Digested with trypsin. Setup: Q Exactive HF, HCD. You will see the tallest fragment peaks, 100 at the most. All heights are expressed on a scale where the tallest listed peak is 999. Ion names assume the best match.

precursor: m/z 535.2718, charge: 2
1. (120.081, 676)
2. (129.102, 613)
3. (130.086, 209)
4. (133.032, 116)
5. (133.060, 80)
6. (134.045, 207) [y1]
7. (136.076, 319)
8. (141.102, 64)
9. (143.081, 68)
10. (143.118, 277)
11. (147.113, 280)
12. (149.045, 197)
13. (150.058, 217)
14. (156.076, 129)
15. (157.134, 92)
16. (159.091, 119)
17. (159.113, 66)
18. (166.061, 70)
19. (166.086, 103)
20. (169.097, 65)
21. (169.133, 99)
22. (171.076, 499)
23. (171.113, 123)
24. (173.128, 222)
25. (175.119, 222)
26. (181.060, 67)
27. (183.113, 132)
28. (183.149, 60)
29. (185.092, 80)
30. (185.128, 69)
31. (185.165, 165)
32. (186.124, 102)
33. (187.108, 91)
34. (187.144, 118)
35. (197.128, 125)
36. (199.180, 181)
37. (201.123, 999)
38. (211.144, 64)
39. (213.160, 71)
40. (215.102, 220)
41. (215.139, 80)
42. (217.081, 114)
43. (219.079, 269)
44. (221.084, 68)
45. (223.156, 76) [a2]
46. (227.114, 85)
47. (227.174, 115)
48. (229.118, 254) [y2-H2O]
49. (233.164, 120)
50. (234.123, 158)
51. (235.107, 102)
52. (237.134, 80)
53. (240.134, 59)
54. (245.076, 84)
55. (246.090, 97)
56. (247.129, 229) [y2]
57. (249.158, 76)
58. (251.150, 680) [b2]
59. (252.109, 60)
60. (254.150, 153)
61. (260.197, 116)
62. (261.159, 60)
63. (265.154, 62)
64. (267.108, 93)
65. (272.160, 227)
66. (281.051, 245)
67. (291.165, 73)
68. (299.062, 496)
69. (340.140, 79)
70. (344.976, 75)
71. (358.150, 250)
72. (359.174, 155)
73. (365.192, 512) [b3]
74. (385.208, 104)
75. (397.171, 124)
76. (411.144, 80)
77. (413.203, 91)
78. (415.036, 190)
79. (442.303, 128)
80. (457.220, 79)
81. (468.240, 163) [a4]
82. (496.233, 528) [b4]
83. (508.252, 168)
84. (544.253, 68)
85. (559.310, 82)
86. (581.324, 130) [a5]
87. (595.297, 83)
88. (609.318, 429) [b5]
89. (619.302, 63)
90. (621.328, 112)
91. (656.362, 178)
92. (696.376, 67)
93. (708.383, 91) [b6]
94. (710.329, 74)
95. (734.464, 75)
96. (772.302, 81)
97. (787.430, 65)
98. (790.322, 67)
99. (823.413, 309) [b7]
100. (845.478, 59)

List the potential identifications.
LHNMIVDLD
Confidence: 0.99

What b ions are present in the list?
b2, b3, b4, b5, b6 and b7.